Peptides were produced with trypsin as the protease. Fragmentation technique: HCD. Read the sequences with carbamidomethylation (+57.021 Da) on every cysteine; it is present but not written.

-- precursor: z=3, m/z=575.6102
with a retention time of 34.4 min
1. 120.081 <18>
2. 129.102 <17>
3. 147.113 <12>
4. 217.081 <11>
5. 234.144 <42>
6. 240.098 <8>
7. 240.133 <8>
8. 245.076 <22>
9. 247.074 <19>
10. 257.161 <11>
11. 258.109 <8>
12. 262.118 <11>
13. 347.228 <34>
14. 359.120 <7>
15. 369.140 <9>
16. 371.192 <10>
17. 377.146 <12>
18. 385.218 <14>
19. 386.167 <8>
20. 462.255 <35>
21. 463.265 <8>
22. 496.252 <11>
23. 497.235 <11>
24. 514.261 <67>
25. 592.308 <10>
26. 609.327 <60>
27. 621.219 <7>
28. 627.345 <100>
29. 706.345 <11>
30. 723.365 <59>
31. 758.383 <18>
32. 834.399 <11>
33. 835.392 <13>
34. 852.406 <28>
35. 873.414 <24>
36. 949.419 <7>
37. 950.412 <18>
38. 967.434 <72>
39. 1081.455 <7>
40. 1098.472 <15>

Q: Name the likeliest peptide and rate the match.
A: KQQELMDENFDLSK (confidence 99%)

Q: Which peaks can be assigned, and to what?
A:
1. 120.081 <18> b2-H2O^2+
2. 129.102 <17> y1-H2O
3. 147.113 <12> y1
4. 217.081 <11> internal-DE-CO
5. 234.144 <42> y2
6. 240.098 <8> internal-QE-H2O
7. 240.133 <8> b2-NH3
8. 245.076 <22> internal-DE
9. 247.074 <19> internal-MD
10. 257.161 <11> b2
11. 258.109 <8> internal-QE
12. 262.118 <11> internal-NF
13. 347.228 <34> y3
14. 359.120 <7> internal-DEN
15. 369.140 <9> none
16. 371.192 <10> internal-QEL
17. 377.146 <12> internal-NFD
18. 385.218 <14> b3
19. 386.167 <8> internal-QQE
20. 462.255 <35> y4
21. 463.265 <8> none
22. 496.252 <11> b4-H2O
23. 497.235 <11> b4-NH3
24. 514.261 <67> b4
25. 592.308 <10> none
26. 609.327 <60> y5
27. 621.219 <7> none
28. 627.345 <100> b5
29. 706.345 <11> y6-NH3
30. 723.365 <59> y6
31. 758.383 <18> b6
32. 834.399 <11> y7-H2O
33. 835.392 <13> none
34. 852.406 <28> y7
35. 873.414 <24> b7
36. 949.419 <7> y8-H2O
37. 950.412 <18> y8-NH3
38. 967.434 <72> y8
39. 1081.455 <7> y9-NH3
40. 1098.472 <15> y9

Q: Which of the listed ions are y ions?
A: y1, y2, y3, y4, y5, y6, y7, y8 and y9.

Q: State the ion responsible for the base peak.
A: m/z 627.345 = b5; the first 5 residues (KQQEL), charge 1+.

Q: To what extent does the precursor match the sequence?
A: Error in ppm: 0.0 (calculated m/z 575.6102).

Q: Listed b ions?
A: b2, b3, b4, b5, b6 and b7.